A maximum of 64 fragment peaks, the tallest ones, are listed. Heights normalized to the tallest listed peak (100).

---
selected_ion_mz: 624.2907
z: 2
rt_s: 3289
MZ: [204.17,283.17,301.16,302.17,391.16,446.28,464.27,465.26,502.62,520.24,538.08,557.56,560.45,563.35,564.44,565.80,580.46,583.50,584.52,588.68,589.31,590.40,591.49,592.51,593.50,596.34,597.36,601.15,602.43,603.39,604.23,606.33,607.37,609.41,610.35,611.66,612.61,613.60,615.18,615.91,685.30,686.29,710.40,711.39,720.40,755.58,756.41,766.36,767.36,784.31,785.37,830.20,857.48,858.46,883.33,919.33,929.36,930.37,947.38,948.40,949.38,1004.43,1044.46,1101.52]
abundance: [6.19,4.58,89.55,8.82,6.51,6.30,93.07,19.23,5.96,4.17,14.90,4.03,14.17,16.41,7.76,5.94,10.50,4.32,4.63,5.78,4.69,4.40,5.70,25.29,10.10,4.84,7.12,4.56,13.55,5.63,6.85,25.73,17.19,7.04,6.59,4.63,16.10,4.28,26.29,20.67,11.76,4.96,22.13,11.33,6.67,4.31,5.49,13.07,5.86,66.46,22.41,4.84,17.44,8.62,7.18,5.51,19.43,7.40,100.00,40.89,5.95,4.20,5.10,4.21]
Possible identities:
* AGDM[Oxidation]FFVYPGK 99%
Mods: oxidation on M4 | Formula: C59H82N12O16S | Calculated monoisotopic mass: 1246.5692 Da | Explained intensity: 70% | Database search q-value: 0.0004 | Protein: Glycoside hydrolase 123 catalytic domain-containing protein (CD630_25470, Q182N4) | Neutral mass: 1246.567 Da
Interpreted peaks: 204.17 y(2), 283.17 y(3)-H2O, 301.16 y(3), 391.16 b(4), 446.28 y(4)-H2O, 464.27 y(4), 465.26 y(4) 13C, 520.24 b(5)-H2O, 538.08 b(5), 560.45 y(9)++, 563.35 y(5), 564.44 y(5) 13C, 615.18 precursor-H2O++, 685.30 b(6), 686.29 b(6) 13C, 710.40 y(6), 711.39 y(6) 13C, 756.41 a(7), 766.36 b(7)-H2O, 767.36 b(7)-H2O 13C, 784.31 b(7), 785.37 b(7) 13C, 857.48 y(7), 858.46 y(7) 13C, 929.36 b(8)-H2O, 930.37 b(8)-H2O 13C, 947.38 b(8), 948.40 b(8) 13C, 1004.43 y(8), 1044.46 b(9)

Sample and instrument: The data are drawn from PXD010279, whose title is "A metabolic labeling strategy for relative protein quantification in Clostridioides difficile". The sample was obtained from Clostridioides difficile 630. Cytosolic protein from sonicated cells, 14N sample mixed 1:1 with 15N heavy standard, SDS-PAGE with 10 gel slices, in-gel trypsin digestion, iRT peptides; nanoLC C18 80 min gradient, LTQ Orbitrap Velos Pro, top-20 DDA. The sample: strain: 630Δerm; material: cells; extract: cytosolic protein fraction; medium: brain heart infusion (BHI) complex medium; time: early stationary phase; internal standard: 15N-labelled cells grown on 15N-CDCM. Protease for the digest: trypsin. Instrument: LTQ Orbitrap Velos; fragmentation: CID. Fragments were measured at unit resolution, so match them within 0.5 m/z.